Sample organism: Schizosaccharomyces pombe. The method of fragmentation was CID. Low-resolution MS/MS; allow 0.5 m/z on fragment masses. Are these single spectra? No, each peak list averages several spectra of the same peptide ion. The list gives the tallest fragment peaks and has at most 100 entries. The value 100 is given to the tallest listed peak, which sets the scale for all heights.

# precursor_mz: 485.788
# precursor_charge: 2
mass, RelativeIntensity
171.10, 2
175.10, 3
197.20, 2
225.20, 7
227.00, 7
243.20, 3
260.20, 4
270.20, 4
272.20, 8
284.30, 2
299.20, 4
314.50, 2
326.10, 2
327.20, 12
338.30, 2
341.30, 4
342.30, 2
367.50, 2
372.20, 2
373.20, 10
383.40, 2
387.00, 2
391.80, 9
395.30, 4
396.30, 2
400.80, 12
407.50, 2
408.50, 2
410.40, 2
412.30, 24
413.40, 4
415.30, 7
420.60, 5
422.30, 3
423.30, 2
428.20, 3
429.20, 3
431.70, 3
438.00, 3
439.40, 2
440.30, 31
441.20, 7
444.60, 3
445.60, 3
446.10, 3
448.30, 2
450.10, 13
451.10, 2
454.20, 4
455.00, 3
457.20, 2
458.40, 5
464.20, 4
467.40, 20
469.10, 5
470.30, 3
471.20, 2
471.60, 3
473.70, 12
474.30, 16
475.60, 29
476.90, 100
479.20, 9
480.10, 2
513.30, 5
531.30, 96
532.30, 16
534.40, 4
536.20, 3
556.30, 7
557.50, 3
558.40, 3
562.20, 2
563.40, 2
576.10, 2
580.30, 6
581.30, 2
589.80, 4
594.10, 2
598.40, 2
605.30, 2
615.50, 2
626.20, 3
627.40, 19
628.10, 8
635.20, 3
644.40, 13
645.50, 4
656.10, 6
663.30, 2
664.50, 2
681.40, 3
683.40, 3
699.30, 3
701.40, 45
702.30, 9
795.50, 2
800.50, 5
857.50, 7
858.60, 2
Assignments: b2 (171.10), y1 (175.10), b3 (270.20), y2 (272.20), a4 (299.20), b4 (327.20), y3 (373.20), y8-H2O++ (391.80), y8++ (400.80), a5 (412.30), b5-H2O (422.30), b5 (440.30), b5 isotope (441.20), y4 (474.30), precursor-H2O++ (476.90), y5-H2O (513.30), y5 (531.30), y5 isotope (532.30), b7 (598.40), y6-NH3 (627.40), y6 (644.40), y6 isotope (645.50), b8-H2O (681.40), y7-H2O (683.40), y7 (701.40), y7 isotope (702.30), y8 (800.50), y9 (857.50), y9 isotope (858.60)
Best match: IGVGIGTTPR, 99%
Formula: C42H75N13O13
Share of listed intensity explained: 62%
Cleavages seen: 9 of 9
Protein: Protein cms1 (cms1, O94465)
Position in protein: 204-213